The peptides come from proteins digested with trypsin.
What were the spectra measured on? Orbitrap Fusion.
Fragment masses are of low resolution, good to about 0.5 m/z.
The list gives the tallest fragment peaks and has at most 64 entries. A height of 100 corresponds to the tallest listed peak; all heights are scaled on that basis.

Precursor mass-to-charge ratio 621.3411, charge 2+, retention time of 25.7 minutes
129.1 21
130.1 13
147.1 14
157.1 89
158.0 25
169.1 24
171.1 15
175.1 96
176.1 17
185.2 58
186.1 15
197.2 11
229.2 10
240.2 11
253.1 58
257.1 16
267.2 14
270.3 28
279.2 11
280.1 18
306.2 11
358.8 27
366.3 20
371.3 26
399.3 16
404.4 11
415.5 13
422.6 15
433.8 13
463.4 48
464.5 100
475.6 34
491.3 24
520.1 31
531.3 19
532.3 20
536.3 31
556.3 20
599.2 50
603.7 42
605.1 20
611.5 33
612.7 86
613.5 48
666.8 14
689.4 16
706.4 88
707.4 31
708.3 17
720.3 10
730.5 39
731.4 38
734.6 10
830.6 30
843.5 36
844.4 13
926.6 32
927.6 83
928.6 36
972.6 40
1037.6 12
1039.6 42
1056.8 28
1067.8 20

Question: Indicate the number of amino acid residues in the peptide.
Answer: Its length is 10 residues.

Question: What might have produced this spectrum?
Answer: LREHPTFSVR
Assignment confidence: 0.99

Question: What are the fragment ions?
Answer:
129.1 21 none
130.1 13 none
147.1 14 none
157.1 89 y1-H2O
158.0 25 none
169.1 24 none
171.1 15 none
175.1 96 y1
176.1 17 none
185.2 58 none
186.1 15 none
197.2 11 none
229.2 10 none
240.2 11 none
253.1 58 b2-NH3
257.1 16 y2-NH3
267.2 14 none
270.3 28 b2
279.2 11 none
280.1 18 none
306.2 11 none
358.8 27 none
366.3 20 none
371.3 26 a3
399.3 16 b3
404.4 11 none
415.5 13 none
422.6 15 none
433.8 13 none
463.4 48 none
464.5 100 none
475.6 34 none
491.3 24 y4-NH3
520.1 31 none
531.3 19 none
532.3 20 none
536.3 31 b4
556.3 20 none
599.2 50 none
603.7 42 none
605.1 20 none
611.5 33 none
612.7 86 parent-H2O++
613.5 48 none
666.8 14 none
689.4 16 none
706.4 88 y6
707.4 31 y6 13C
708.3 17 none
720.3 10 none
730.5 39 none
731.4 38 none
734.6 10 none
830.6 30 none
843.5 36 y7
844.4 13 y7 13C
926.6 32 none
927.6 83 none
928.6 36 none
972.6 40 y8
1037.6 12 none
1039.6 42 none
1056.8 28 none
1067.8 20 none

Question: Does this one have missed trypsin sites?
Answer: 1, on the C-terminal side of R2.

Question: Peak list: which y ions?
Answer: y1, y6, y7 and y8.